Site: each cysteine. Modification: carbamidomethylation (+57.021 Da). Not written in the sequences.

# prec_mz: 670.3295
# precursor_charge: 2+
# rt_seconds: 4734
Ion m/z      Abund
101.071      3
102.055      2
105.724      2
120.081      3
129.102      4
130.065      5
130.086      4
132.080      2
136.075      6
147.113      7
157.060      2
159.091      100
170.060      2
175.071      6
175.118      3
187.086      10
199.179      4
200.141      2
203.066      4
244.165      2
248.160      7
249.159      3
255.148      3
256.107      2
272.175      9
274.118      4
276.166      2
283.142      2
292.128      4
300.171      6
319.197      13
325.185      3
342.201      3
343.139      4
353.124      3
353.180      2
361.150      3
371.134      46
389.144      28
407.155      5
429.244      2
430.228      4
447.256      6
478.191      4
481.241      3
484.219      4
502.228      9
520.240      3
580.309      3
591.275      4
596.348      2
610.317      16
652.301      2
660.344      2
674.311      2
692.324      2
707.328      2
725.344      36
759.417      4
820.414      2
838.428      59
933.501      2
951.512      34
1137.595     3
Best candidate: DSWLIDYQATK, probability 99%
Formula: C61H90N14O20 | Calculated monoisotopic mass: 1338.6456 Da | Bond coverage: 9 of 10 | Precursor neutral mass: 1338.644 Da
Identified fragments: y1 147.11 | y2 248.16 | y3 319.20 | y4 447.26 | y5 610.32 | y6 725.34 | y7 838.43 | y8 951.51 | y9 1137.60 | b2 203.07 | b3 389.14 | b4 502.23 | y1-H2O 129.10 | y1-NH3 130.09 | y4-H2O 429.24 | y4-NH3 430.23 | y6-H2O 707.33 | y7-H2O 820.41 | y8-H2O 933.50 | b3-H2O 371.13 | b4-H2O 484.22 | a2 175.07 | a3 361.15 | internal-SW-H2O 256.11 | internal-WL-CO 272.18 | internal-SW 274.12 | internal-YQ 292.13 | internal-WL 300.17 | internal-LID 342.20 | internal-DYQ 407.16 | internal-DYQA 478.19 | internal-IDYQ 520.24 | imm. Q 101.07 | imm. Y 136.08 | imm. W 159.09

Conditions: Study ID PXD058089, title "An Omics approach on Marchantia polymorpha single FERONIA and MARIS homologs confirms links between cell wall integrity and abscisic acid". Source organism: Marchantia polymorpha. Experimental condition: run type: fraction series; material: thallus with rhizoids; pooled conditions: Tak-1, Tak-2, Mpfer-1, Mpmri-1; extract: strong cation exchange fractionation; fraction: SCX fraction 5. Proteins were proteolysed with trypsin. How were the spectra acquired? On Q Exactive Plus, using HCD.